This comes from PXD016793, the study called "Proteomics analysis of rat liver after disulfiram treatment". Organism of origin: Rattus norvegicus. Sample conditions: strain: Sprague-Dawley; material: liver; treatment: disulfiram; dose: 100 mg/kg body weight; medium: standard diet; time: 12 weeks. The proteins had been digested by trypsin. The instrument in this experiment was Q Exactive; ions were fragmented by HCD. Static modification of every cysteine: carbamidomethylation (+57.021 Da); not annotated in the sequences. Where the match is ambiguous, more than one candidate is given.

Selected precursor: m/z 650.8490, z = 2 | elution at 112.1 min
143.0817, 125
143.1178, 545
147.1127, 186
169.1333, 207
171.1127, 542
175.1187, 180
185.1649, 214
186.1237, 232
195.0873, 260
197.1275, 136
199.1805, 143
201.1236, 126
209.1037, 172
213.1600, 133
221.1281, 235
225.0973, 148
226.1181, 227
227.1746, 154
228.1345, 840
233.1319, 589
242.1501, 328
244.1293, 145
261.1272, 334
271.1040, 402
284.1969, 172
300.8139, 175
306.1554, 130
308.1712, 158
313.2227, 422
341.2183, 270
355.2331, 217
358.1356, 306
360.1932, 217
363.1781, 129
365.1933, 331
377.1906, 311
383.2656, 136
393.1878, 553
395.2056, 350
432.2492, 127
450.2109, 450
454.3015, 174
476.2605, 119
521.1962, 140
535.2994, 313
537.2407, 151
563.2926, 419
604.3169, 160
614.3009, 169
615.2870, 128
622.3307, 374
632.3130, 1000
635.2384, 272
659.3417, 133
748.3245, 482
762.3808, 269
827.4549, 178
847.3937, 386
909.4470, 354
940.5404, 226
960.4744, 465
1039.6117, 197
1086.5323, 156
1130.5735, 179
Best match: VAGLLVLNYSHD
Match probability: 0.99
Other possibilities: none found
Elemental formula: C59H93N15O18; Theoretical neutral mass: 1299.6823 Da; Mass error: +0.9 ppm; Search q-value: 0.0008; Taxon: Rattus norvegicus; Cleavage: one end was not made by the enzyme
Peak labels: {"143.1178": "a2", "171.1127": "b2", "228.1345": "b3", "242.1501": "int AGL", "271.1040": "y2", "284.1969": "int GLL", "313.2227": "a4", "341.2183": "b4", "355.2331": "int AGLL", "358.1356": "y3", "383.2656": "int GLLV", "454.3015": "b5", "521.1962": "y4", "635.2384": "y5", "748.3245": "y6", "847.3937": "y7", "960.4744": "y8", "1130.5735": "y10"}